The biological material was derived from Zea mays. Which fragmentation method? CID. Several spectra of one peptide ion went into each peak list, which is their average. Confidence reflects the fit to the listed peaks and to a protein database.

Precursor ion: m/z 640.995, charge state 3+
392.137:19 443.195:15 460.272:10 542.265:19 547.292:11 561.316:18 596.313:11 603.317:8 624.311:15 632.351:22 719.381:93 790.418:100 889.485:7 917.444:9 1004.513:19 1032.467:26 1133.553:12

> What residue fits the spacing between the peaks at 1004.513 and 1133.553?
Observed 129.040, residue mass 129.043, matched to glutamate (E).

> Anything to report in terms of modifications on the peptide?
None to report.

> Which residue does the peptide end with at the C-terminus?
Lysine (K)

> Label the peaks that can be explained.
460.272 is y4; 561.316 is y5; 632.351 is y6; 719.381 is y7; 790.418 is y8; 889.485 is y9; 1004.513 is y10; 1133.553 is y11; 443.195 is b4; 542.265 is b5; 917.444 is b8; 1032.467 is b9; 624.311 is b6-NH3; 392.137 is internal FED

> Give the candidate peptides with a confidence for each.
GQAWVVFEDVASATEALK - confident